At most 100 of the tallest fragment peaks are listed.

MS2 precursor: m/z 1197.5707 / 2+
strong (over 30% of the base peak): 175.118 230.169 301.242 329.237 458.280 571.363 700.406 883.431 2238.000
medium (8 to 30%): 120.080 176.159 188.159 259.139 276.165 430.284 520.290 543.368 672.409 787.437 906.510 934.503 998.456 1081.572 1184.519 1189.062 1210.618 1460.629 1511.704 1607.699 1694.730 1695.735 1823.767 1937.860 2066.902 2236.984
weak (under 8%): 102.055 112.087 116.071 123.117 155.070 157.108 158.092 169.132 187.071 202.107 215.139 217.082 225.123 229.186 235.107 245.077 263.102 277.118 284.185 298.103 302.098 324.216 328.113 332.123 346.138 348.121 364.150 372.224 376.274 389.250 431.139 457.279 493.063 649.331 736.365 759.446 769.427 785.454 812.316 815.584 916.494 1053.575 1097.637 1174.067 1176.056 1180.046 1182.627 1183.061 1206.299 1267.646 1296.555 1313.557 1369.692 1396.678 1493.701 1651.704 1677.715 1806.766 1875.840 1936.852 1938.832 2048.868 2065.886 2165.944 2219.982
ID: [TMT6plex]-VEIESFFEGEDFSEMLTR
Probability: 0.99
Modifications: a TMT 6/10/11-plex tag on the N-terminus; Molecular formula: C104[13C]4H161N22[15N]O36S; Calculated mass: 2393.1300 Da; Precursor error: -1.3 ppm; Bonds covered: 17 of 17; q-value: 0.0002; Neutral mass: 2393.127 Da
Peak assignments: imm(E) 102.055, imm(R-NH3) 112.087, imm(F) 120.080, y1-H2O 157.108, y1-NH3 158.092, y1 175.118, int EG 187.071, int LT 215.139, int ES 217.082, whole tag 230.169, int SF 235.107, int ED 245.077, y2-NH3 259.139, int DF 263.102, y2 276.165, int FE 277.118, a1 301.242, int GED 302.098, b1 329.237, int ESF-H2O 346.138, int SEM 348.121, int ESF 364.150, y3-NH3 372.224, y3 389.250, a2 430.284, int EGED 431.139, b2 458.280, y4 520.290, a3 543.368, b3 571.363, y5 649.331, a4 672.409, b4 700.406, y6 736.365, a5 759.446, b5-H2O 769.427, b5 787.437, y7 883.431, a6 906.510, b6-H2O 916.494, b6 934.503, y8 998.456, a7 1053.575, b7 1081.572, a8 1182.627, y10 1184.519, precursor-NH3++ 1189.062, b8 1210.618, b9 1267.646, y11 1313.557, b10 1396.678, y12 1460.629, b11-H2O 1493.701, b11 1511.704, y13 1607.699, y14-NH3 1677.715, y14 1694.730, y15 1823.767, y16 1936.852, y17-NH3 2048.868, y17 2065.886

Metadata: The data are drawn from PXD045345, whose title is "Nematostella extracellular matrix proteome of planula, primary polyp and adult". Derived from Nematostella vectensis. Peptides were produced with trypsin as the protease. The experiment used Q Exactive as its mass spectrometer.